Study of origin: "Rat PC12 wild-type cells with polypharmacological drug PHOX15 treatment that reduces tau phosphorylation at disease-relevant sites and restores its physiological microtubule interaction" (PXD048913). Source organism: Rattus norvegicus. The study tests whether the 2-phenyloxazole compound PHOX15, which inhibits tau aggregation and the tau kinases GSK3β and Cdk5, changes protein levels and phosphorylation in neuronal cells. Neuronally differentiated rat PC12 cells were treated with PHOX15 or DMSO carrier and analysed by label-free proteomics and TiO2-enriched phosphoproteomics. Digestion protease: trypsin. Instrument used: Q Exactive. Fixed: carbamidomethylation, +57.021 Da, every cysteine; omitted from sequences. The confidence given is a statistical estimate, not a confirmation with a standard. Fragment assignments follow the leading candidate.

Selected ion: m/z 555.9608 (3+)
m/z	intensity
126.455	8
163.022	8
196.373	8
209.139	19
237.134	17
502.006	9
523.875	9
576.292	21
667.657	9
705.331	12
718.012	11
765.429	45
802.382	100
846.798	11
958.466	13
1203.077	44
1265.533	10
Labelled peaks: {"y6": 802.382, "b8": 765.429, "y4": 576.292, "a2": 209.139, "b2": 237.134, "y8": 958.466, "y5": 705.331}
Possible peptides:
  HVLSGTLGVPEHTYR (strong, 90%)
Modifications: none
Calculated monoisotopic mass: 1664.8635 Da
Precursor mass error: -1.7 ppm
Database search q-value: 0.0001
Organism: Rattus norvegicus